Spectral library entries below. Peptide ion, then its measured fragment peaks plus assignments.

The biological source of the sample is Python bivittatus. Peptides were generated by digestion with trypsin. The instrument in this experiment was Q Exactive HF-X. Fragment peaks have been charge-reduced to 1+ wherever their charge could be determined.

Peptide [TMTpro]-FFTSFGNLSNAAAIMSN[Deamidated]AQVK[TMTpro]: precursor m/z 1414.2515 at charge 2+
138.055 4
204.087 2
230.170 17
233.180 4
248.194 2
305.214 13 cleaved tag
388.287 4
424.288 12 a1
451.319 70 y1
452.283 38 b1
550.388 28 y2
571.356 7 a2
599.351 26 b2
660.435 2 y3-H2O
661.419 10 y3-NH3
672.402 2 a3
678.446 25 y3
700.398 24 b3
748.480 3
749.484 100 y4
759.437 3 a4
769.421 7 b4-H2O
787.430 21 b4
818.505 2
847.486 3 y5-NH3
864.510 38 y5
906.503 9 a5
916.488 11 b5-H2O
934.497 18 b5
951.542 31 y6
991.518 11 b6
1064.568 3
1077.567 6 a7
1082.582 38 y7
1105.563 33 b7
1190.655 5 a8
1195.667 16 y8
1218.647 28 b8
1266.704 17 y9
1287.665 4 b9-H2O
1305.681 14 b9
1337.742 12 y10
1392.731 2
1401.701 7 b10-H2O
1406.732 3
1408.780 7 y11
1419.723 16 b10
1490.760 37 b11
1522.820 4 y12
1544.769 4 b12-NH3
1561.796 23 b12
1609.855 8 y13
1615.805 5 b13-NH3
1632.834 22 b13
1728.885 4 b14-NH3
1745.918 14 b14
1876.975 5
1894.003 3 y16
2079.013 8 b17
2668.347 5
2673.401 3
2674.366 4
2810.476 8
2827.490 29 parent
Reliability: firm, 99%

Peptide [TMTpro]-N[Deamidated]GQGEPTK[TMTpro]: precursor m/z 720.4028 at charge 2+
110.072 2
173.149 1
175.119 3
209.704 4
209.712 2
230.162 1
230.170 10
232.177 2
233.180 4
305.214 5 cleaved tag
323.225 4
388.287 2
398.214 2
420.241 11 b1
451.320 9 y1
477.262 3 b2
493.301 1
552.368 2 y2
577.325 2 a3
605.320 7 b3
649.420 39 y3
662.343 4 b4
702.409 1
711.399 3 parent-H2O++
760.451 1 y4-H2O
763.389 6 a5
778.462 3 y4
791.385 32 b5
835.484 9 y5
865.445 2
888.436 1 b6
989.485 4 b7
1007.492 2
1020.564 13 y7
1135.588 4
1207.623 2
1210.634 5
1260.639 5
1264.648 2
1265.665 6
1267.658 2
1278.661 24
1283.569 1
1283.677 85
1422.773 3
1439.796 100 parent
Reliability: firm, 99%

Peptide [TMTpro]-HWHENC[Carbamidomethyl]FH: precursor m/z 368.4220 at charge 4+
110.072 100 H immonium
111.069 1
116.017 2
120.081 12 F immonium
156.077 42 y1
159.092 14 W immonium
166.061 2
170.060 2
181.061 1
195.087 2
207.643 35
210.106 2
217.109 2
221.640 5 b1++
222.103 4
223.578 1
224.118 3
226.083 2
230.170 1
234.103 3
246.477 9
248.194 2
267.108 2 int HE
279.124 4
285.134 4 y2-H2O
296.151 5 int WH-CO
303.145 7 y2
305.214 12 cleaved tag
307.119 2
313.131 1
314.680 2 b2++
324.146 7 int WH
363.142 1 int HEN-H2O
375.173 1
381.150 2 int HEN
404.153 2
414.279 6 a1
442.273 20 b1
446.149 1
453.188 1 int WHE
463.176 3 y3
495.746 1 b5-H2O++
560.191 1 y4-NH3
577.219 2 y4
584.362 1
600.358 5 a2
628.352 10 b2
688.251 2 y5-H2O
689.235 1 y5-NH3
706.261 2 y5
737.416 15 a3
765.411 7 b3
808.283 1
826.292 2 y6-NH3
829.307 1
843.321 4 y6
866.457 1 a4
894.453 4 b4
963.477 2
1008.494 2 b5
1012.374 2 y7-NH3
1453.639 1
Reliability: firm, 99%

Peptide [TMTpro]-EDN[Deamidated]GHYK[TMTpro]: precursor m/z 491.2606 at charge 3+
110.072 100 H immonium
122.072 1
136.076 9 Y immonium
167.093 6 int GH-CO
178.061 3
195.088 12 int GH
210.263 5
222.157 1
230.170 8
233.180 2
264.109 2
273.135 4 int HY-CO
282.120 3
301.130 4 int HY
305.214 7 cleaved tag
310.115 4 int N[Deamidated]GH
358.151 2 int GHY
385.220 1
388.288 5
397.147 1
434.257 9 b1
451.283 2
451.320 48 y1
453.245 2
458.263 1
460.266 2
473.178 2 int N[Deamidated]GHY
497.234 1
511.233 1 b6++
549.284 30 b2
567.294 5
584.284 2
595.321 2
614.383 64 y2
618.307 2
646.301 2 b3-H2O
646.813 2
647.328 2
652.343 4
664.311 22 b3
693.337 12 a4
703.274 2
721.332 55 b4
751.442 15 y3
762.355 1
767.370 2
773.427 6
808.464 17 y4
812.385 13
830.396 24 a5
840.382 3 b5-H2O
858.391 20 b5
923.490 9 y5
1038.518 2 y6
1145.512 1
1149.496 2
1159.524 2
1161.530 4
1163.530 3
1298.631 4
1310.629 5
1315.644 14
1453.756 3
1471.767 8 parent
Reliability: firm, 99%